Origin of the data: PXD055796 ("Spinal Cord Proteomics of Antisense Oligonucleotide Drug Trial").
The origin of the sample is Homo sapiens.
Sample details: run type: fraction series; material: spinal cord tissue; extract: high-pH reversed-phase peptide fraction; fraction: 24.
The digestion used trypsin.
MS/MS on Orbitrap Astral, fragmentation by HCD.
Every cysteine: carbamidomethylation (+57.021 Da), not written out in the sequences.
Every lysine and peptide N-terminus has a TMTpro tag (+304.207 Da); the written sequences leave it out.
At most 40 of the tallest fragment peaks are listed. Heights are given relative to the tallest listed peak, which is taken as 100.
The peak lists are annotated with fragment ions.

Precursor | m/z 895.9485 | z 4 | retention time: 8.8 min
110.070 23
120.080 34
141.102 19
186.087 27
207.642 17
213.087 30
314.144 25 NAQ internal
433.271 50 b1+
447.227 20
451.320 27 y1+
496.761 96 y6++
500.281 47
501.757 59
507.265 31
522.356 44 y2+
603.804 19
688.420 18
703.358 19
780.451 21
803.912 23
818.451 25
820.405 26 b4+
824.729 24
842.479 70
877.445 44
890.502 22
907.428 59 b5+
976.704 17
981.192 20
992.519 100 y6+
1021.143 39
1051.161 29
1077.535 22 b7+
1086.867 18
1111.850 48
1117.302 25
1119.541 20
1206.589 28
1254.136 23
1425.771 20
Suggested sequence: QEEESLGQVTDQVEVNAQNSVPDEEAK, fairly high
Modified residues: only the fixed ones
Formula: C137[13C]14H244N36[15N]4O59
Precursor error: -0.7 ppm
Backbone bonds with an ion: 7 of 26
From protein: Caldesmon (CALD1, Q05682)
Location: 54-80
Precursor neutral mass: 3579.765 Da